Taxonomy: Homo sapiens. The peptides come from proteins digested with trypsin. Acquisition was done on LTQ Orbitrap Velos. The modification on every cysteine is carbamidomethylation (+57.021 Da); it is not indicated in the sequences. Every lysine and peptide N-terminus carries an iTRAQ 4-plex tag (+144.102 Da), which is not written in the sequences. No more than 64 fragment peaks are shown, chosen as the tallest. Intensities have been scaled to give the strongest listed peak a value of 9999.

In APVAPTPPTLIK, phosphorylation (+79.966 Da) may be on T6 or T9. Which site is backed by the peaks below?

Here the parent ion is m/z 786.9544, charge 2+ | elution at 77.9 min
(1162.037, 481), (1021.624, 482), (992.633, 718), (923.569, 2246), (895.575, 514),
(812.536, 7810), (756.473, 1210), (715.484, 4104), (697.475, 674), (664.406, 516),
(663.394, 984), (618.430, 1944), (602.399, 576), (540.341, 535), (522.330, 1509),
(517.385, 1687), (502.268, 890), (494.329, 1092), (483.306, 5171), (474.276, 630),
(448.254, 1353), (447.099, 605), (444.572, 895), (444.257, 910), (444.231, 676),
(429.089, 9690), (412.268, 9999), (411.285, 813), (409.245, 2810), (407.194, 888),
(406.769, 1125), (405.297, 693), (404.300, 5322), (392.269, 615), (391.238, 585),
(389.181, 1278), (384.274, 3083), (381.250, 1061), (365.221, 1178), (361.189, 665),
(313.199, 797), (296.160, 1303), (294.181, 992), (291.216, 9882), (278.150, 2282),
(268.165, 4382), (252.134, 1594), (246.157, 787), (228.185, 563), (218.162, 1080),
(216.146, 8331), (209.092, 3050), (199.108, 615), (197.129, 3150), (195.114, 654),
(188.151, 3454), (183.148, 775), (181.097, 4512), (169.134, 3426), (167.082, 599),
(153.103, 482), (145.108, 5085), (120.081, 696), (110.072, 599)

The modification resides on T6; written in full, APVAPT[Phospho]PPTLIK. What is seen for y4 at 618.430, y5 at 715.484 and y6 at 812.536 fits T6 and does not fit T9.

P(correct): 99%
Interpreted peaks: intact tag (145.108), internal PV-CO (169.134), internal PT-H2O (181.097), a1 (188.151), internal PP (195.114), internal PV (197.129), internal PT (199.108), b1 (216.146), internal PVA (268.165), internal PPT-H2O (278.150), y1 (291.216), internal PPT (296.160), b2 (313.199), internal PVAP (365.221), a3 (384.274), y2 (404.300), y2 M+1 (405.297), y6 2+ (406.769), internal PPTL (409.245), b3 (412.268), b4 (483.306), y3 (517.385), internal PPTLI (522.330), y4 (618.430), b6-H3PO4 (663.394), b6-H3PO4 M+1 (664.406), y5-H2O (697.475), y5 (715.484), y6 (812.536), y7-H3PO4 (895.575), y8-H3PO4 (992.633)